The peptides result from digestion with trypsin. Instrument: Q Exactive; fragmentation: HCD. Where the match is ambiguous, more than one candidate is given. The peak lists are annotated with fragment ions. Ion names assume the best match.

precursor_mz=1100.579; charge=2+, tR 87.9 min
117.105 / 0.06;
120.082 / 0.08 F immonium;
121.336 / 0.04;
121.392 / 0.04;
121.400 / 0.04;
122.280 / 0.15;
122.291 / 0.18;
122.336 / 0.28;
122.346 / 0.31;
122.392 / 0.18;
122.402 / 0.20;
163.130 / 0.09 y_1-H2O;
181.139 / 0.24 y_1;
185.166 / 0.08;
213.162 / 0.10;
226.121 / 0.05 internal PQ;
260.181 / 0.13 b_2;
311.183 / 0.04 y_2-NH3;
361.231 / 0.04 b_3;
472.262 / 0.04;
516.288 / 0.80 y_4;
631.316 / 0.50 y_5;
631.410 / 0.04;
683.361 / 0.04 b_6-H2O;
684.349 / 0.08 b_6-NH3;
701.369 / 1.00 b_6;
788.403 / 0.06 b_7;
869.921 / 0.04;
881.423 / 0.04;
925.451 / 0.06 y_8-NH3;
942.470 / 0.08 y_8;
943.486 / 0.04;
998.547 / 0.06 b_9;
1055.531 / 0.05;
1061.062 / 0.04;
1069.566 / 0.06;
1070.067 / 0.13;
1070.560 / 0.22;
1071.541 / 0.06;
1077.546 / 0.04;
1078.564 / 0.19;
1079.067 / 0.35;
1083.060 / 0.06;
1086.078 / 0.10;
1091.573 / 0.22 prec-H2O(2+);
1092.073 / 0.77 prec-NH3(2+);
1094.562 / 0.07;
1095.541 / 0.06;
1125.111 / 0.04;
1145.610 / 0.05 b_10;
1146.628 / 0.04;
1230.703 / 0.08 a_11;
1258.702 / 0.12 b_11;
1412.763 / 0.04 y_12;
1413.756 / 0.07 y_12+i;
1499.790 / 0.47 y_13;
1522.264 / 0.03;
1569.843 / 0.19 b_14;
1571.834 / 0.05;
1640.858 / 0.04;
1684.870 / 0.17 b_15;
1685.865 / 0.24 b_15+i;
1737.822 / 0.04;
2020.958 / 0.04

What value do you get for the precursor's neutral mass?
Taking the proton mass 1.00728 off the m/z and then multiplying by 2 gives 2199.143 Da.

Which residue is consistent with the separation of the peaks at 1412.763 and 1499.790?
The interval measures 87.027 and matches serine (S), residue mass 87.032.

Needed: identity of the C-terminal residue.
That is arginine (R).

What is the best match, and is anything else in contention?
R(+6)PTPQDSPIFLPVDDTSFR(+6) (confident, 99%)

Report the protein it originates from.
Fatty acid synthase (FASN, P49327), residues 1405 to 1423.

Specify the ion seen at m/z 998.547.
Assignment for m/z 998.547: b_9, i.e. the first 9 residues (RPTPQDSPI), charge 1+.

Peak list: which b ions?
b2, b3, b6, b7, b9, b10, b11, b14 and b15.